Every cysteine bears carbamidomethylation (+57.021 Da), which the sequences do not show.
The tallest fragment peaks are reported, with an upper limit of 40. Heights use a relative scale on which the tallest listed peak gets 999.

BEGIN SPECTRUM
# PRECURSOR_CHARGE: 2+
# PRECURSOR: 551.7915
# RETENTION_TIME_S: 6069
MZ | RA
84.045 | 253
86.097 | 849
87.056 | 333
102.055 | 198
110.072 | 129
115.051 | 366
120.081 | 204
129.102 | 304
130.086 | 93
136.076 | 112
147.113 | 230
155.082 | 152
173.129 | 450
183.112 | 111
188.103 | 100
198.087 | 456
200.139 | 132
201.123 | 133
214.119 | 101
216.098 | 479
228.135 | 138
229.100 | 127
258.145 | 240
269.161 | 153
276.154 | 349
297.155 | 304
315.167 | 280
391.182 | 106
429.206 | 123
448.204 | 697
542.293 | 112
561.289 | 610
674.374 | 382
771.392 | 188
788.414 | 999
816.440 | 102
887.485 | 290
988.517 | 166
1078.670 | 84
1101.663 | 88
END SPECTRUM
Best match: [+43.0058]-ATVNLLGDEK (strong, 90%)
PTMs: carbamylation on the N-terminus
Chemical formula: C46H79N13O18
Theoretical neutral mass: 1101.5666 Da
Share of listed intensity explained: 88%
Backbone bonds with an ion: 9 of 9
Neutral mass: 1101.568 Da
Marked peaks:
- E-H2O immonium, 84.045
- L/I immonium, 86.097
- a1, 87.056
- E immonium, 102.055
- b1, 115.051
- y1-H2O, 129.102
- y1-NH3, 130.086
- y1, 147.113
- internal TV-CO, 173.129
- internal TV-H2O, 183.112
- a2, 188.103
- b2-H2O, 198.087
- internal NL-CO, 200.139
- internal TV, 201.123
- internal VN, 214.119
- b2, 216.098
- internal NL, 228.135
- y2-H2O, 258.145
- y2, 276.154
- b3-H2O, 297.155
- b3, 315.167
- y3, 391.182
- b4, 429.206
- y4, 448.204
- b5, 542.293
- y5, 561.289
- y6, 674.374
- y7-NH3, 771.392
- y7, 788.414
- y8, 887.485

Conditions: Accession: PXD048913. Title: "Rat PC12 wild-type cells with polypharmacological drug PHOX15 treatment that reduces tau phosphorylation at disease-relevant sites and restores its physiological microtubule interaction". Organism of origin: Rattus norvegicus. Enzyme used for proteolysis: trypsin. The data come from Q Exactive.